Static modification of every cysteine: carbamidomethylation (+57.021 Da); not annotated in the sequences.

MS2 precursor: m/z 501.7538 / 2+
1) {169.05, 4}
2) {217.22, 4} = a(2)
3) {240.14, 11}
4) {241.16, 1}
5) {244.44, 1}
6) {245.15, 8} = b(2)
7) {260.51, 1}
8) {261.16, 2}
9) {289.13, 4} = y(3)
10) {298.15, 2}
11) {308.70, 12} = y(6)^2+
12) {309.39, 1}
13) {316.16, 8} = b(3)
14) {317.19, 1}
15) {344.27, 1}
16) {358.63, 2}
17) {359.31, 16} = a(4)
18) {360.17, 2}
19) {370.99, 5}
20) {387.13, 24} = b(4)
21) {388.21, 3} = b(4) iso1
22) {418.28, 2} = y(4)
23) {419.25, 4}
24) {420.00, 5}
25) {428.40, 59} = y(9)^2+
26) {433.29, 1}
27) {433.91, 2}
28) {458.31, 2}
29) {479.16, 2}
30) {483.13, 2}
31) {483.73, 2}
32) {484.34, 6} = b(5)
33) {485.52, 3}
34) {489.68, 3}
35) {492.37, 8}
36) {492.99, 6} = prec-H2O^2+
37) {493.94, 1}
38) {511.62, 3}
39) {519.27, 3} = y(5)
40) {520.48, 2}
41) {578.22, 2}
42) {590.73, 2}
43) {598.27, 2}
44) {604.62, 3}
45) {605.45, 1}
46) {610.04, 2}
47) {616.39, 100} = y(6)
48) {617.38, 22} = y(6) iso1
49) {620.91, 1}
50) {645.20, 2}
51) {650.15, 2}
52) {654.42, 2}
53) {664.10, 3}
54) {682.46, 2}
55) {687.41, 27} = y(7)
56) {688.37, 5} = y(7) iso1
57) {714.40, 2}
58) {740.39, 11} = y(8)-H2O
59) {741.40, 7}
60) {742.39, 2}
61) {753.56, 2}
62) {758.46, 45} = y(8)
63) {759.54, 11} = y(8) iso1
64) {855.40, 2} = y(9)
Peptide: FPAAPTEGGR
P(correct): 99%
Other candidates: none close
Molecular formula: C44H67N13O14; Matched intensity: 77%; Bonds covered: 7 of 9; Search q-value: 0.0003; Taxon: Oryza sativa; Precursor neutral mass: 1001.493 Da; Stretches of unproven order: G8-R10

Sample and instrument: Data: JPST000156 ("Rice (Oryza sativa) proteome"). Sampled organism(s): Oryza sativa. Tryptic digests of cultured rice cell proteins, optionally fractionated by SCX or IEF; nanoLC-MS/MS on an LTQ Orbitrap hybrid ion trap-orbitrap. Recorded for this sample: material: undifferentiated cultured cells; extract: tryptic digest. Cleaved with trypsin. The data come from LTQ Orbitrap. Low-resolution MS/MS; allow 0.5 m/z on fragment masses.